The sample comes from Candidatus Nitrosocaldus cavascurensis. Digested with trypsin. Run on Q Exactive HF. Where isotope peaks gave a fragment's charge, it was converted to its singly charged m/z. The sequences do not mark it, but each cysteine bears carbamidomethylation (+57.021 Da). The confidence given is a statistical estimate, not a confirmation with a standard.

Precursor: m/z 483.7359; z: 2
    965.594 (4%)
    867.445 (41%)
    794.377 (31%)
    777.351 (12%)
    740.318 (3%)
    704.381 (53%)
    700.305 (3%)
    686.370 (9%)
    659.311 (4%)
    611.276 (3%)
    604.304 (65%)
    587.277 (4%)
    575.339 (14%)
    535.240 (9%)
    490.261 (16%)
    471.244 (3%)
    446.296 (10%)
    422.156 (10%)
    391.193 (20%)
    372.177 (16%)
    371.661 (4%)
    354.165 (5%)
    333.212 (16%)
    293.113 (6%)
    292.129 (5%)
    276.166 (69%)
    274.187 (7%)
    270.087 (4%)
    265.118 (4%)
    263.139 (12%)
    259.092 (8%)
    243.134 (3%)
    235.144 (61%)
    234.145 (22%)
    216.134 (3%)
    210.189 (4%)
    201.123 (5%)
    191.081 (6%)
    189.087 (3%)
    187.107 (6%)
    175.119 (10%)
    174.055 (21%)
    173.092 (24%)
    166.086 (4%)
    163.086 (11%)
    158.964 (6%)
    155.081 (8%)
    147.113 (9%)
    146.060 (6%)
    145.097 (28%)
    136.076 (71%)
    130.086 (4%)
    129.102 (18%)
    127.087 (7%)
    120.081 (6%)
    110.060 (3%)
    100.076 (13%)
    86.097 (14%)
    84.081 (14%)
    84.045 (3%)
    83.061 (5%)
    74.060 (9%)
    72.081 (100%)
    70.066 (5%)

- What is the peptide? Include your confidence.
  ATW[Trp->Kynurenin]NVDTR (0.90)

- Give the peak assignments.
  m/z 72.081: V immonium
m/z 74.060: T immonium
m/z 145.097: a2
m/z 155.081: b2-H2O
m/z 173.092: b2
m/z 175.119: y1
m/z 276.166: y2
m/z 391.193: y3
m/z 490.261: y4
m/z 587.277: y5-NH3
m/z 604.304: y5
m/z 777.351: y6-NH3
m/z 794.377: y6

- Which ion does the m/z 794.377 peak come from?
  The signal at m/z 794.377 is annotated y6: the last 6 residues (WNVDTR), charge 1+.

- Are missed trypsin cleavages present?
  No.

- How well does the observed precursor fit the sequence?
  m/z (calc) = 483.7356; error = +0.6 ppm.